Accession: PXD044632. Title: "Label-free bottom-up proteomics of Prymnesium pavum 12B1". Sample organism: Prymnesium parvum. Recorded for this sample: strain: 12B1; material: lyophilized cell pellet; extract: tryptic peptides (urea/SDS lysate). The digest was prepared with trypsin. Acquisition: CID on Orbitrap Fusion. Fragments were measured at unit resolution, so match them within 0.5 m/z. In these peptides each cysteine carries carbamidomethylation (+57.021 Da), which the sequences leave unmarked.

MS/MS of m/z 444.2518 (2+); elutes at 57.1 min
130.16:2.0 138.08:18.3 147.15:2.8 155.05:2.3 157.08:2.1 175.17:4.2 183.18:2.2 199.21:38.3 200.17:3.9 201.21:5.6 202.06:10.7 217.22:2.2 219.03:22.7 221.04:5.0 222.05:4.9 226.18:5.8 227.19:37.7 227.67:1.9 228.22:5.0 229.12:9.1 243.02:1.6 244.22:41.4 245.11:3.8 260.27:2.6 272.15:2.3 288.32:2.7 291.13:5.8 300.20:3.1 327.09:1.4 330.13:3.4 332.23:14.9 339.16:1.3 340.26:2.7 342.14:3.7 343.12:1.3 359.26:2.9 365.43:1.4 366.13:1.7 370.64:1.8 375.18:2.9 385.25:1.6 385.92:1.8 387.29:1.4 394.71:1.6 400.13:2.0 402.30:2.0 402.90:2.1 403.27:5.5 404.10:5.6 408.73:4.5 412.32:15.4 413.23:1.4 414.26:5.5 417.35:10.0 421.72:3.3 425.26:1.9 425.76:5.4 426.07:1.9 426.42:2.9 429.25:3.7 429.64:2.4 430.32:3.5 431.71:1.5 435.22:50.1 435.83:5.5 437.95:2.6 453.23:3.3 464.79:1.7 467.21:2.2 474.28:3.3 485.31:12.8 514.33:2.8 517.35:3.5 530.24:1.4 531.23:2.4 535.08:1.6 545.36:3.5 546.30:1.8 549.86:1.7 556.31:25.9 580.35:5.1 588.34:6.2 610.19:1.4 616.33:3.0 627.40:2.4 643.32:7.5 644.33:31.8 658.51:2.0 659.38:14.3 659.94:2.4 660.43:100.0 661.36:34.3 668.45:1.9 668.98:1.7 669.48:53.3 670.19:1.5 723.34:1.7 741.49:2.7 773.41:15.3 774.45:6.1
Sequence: AM(+15.99)LAAGIPK - secure, 99%
Modified residues: oxidation on M2
Chemical formula: C39H70N10O11S
Error: -6.3 ppm
Share of listed intensity explained: 41%
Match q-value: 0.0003
Source protein: Nucleoside-diphosphate kinase (AB1Y20_013853, A0AB34IGK2)
Position in protein: 177-185
Organism: Prymnesium parvum
Order not shown by the fragments: A1-M2
Labelled peaks: y1 = 147.15, y2 = 244.22, y4 = 414.26, y5 = 485.31, y6 = 556.31, y7 = 669.48, b2 = 219.03, b3 = 332.23, b4 = 403.27, b5 = 474.28, b6 = 531.23, b7 = 644.33, b8 = 741.49, y2-H2O = 226.18, y2-NH3 = 227.19, y3-NH3 = 340.26, b2-H2O = 201.21, precursor-H2O²⁺ = 435.22